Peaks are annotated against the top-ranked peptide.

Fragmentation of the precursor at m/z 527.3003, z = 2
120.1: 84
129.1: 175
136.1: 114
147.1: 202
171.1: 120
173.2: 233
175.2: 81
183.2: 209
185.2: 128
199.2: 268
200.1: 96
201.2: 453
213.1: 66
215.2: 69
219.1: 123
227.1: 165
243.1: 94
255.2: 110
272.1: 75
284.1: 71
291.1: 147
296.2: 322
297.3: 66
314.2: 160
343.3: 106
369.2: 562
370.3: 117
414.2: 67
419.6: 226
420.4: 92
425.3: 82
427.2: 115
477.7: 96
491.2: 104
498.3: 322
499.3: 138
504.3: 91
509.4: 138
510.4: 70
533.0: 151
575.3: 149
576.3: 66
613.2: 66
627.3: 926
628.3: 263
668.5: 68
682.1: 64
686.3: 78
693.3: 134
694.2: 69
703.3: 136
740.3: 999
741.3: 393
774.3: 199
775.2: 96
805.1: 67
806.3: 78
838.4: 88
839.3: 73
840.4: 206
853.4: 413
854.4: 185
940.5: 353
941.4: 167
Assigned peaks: 175.2 y1+ | 272.1 y2+ | 369.2 y3+ | 498.3 y4+ | 627.3 y5+ | 740.3 y6+ | 853.4 y7+ | 940.5 y8+ | 201.2 b2+ | 314.2 b3+ | 183.2 b2-H2O+ | 296.2 b3-H2O+ | 173.2 a2+ | 427.2 b4+ or y7++ | 370.3 y3+ iso1 | 499.3 y4+ iso1 | 628.3 y5+ iso1 | 741.3 y6+ iso1 | 854.4 y7+ iso1 | 941.4 y8+ iso1
Shortlist:
- ISILEEPPR, confident
Formula: C47H80N12O15
Mass error: -0.5 ppm
Explained intensity: 57%
Bonds covered: 8 of 8
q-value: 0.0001
Measured neutral mass: 1052.586 Da
Order taken from the database: none

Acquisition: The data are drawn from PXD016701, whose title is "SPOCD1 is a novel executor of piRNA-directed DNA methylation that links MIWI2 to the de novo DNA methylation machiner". The analysed material came from Mus musculus. Sample details: material: foetal testis; time: embryonic day 16.5; genotype: wild type; treatment: benzonase; extract: anti-HA immunoprecipitation. The protein sample was treated with trypsin for digestion. Mass spectrometer: Orbitrap Fusion Lumos. Fragmentation method: HCD. Low-resolution MS/MS; allow 0.5 m/z on fragment masses.